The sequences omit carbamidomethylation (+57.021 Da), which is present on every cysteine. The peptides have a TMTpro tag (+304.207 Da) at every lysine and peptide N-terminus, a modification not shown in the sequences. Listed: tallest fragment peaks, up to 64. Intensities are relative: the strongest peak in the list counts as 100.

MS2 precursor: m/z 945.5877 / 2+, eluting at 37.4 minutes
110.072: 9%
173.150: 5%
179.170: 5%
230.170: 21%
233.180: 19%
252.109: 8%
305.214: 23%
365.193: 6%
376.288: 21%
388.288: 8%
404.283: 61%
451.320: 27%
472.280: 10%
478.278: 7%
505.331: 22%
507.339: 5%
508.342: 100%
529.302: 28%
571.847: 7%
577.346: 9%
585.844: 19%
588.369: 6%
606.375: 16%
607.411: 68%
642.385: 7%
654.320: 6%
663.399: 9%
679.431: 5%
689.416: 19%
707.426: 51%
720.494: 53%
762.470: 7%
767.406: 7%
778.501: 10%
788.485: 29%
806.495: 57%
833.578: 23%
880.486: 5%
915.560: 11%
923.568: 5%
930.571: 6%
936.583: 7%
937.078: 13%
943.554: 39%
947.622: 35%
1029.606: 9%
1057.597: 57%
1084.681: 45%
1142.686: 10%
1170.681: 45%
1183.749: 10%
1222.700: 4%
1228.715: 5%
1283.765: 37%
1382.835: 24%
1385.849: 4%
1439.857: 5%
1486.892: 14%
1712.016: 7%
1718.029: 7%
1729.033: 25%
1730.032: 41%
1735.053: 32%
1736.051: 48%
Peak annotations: 451.320 = y1, 508.342 = y2, 607.411 = y3, 720.494 = y4, 833.578 = y5, 947.622 = y6, 1084.681 = y7, 1183.749 = y8, 1385.849 = y10, 1486.892 = y11, 404.283 = b1, 505.331 = b2, 606.375 = b3, 707.426 = b4, 806.495 = b5, 943.554 = b6, 472.280 = b6(2+), 1057.597 = b7, 529.302 = b7(2+), 1170.681 = b8, 585.844 = b8(2+), 1283.765 = b9, 642.385 = b9(2+), 1382.835 = b10, 1439.857 = b11, 588.369 = b3-18, 689.416 = b4-18, 788.485 = b5-18, 376.288 = a1, 679.431 = a4, 778.501 = a5, 915.560 = a6, 1029.606 = a7, 1142.686 = a8, 936.583 = precursor-18(2+), 937.078 = precursor-17(2+), 252.109 = internal-HN, 365.193 = internal-HNI, 478.278 = internal-HNII, 110.072 = imm(H), 305.214 = whole tag
Top hit: VTTTVHNIIVGK
Confidence in the match: 99%
Modifications: only the fixed ones; Theoretical neutral mass: 1889.1595 Da; Mass error: +0.7 ppm; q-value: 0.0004; From protein: Oxysterol-binding protein 1 (OSBP, P22059); Protein's organism: Homo sapiens; Precursor neutral mass: 1889.161 Da

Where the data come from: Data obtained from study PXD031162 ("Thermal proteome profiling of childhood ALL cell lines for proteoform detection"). The sample was taken from Homo sapiens. Conditions of this sample: material: cells; health: childhood B cell precursor acute lymphoblastic leukemia; extract: soluble protein after heat treatment; fraction: 56. The proteins were cleaved with trypsin. For these measurements the instrument was Q Exactive HF and fragmentation was done by HCD.